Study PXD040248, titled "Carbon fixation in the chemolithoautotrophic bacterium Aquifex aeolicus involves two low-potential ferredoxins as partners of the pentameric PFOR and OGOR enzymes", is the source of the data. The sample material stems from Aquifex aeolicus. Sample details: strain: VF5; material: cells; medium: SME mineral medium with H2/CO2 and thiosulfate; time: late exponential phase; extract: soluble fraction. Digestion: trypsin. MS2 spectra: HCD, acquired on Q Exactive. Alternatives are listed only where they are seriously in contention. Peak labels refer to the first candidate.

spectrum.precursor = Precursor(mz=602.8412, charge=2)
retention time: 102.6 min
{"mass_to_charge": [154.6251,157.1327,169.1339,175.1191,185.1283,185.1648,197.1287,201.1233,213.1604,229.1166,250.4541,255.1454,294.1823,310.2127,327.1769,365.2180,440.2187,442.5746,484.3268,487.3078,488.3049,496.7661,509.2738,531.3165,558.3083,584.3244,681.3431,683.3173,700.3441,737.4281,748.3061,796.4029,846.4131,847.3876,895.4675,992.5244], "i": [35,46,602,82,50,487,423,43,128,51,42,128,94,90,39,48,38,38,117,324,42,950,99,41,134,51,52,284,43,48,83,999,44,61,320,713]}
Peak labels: 294.1823 [y2 +FK] | 365.2180 [y3 +A] | 509.2738 [y5 +GS] | 683.3173 [y6 +C(pam)] | 796.4029 [y7 +L] | 895.4675 [y8 +V] | 992.5244 [y9 +P] | 496.7661 [y9^2] | 213.1604 [b2 +LV] | 310.2127 [b3 +P] | 185.1648 [a2] | 169.1339 [int. VP-CO] | 197.1287 [int. VP]
Plausible peptides:
1. LVPVLC(pam)GSAFK, probability 90%
Modified residues: propionamide on C6 | Calculated monoisotopic mass: 1203.6686 Da | Matched intensity: 76% | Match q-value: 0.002 | Protein match: Elongation factor G (fusA, O66428) | Residues: 258-268 | Organism: Aquifex aeolicus | Residues the ladder does not order: L1-V2, G7-S8, F10-K11